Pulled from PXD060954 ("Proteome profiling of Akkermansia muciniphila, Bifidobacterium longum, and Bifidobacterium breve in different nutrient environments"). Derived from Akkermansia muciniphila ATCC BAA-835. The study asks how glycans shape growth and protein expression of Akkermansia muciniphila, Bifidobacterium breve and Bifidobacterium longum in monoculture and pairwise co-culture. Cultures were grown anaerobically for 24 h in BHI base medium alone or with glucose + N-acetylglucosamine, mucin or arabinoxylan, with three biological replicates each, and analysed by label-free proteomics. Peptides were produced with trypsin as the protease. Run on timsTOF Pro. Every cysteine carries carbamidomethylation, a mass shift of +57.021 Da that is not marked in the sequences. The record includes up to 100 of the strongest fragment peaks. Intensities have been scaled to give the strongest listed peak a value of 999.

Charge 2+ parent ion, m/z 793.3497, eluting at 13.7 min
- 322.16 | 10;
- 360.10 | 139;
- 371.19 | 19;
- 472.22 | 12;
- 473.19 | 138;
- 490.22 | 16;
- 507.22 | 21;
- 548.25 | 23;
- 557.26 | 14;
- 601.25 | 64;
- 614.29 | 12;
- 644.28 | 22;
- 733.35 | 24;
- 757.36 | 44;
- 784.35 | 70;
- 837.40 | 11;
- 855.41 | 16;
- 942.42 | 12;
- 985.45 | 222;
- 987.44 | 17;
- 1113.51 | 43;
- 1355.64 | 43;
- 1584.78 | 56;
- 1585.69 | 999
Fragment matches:
* 360.10 = b(3)
* 473.19 = b(4)
* 507.22 = y(4)
* 548.25 = y(9)-H2O^2+
* 557.26 = y(9)^2+
* 601.25 = b(5)
* 644.28 = y(5)
* 757.36 = y(6)
* 784.35 = parent-H2O^2+
* 942.42 = b(8)
* 985.45 = y(8)
* 1113.51 = y(9)
* 1355.64 = y(11)
* 1585.69 = parent
ID: DDELQPMLHCAEK
Estimated probability: 99%
Molecular formula: C65H104N18O24S2
Protein: Lipocalin family protein (Amuc_1177, B2URB7)
Location: 138-150
Precursor neutral mass: 1584.685 Da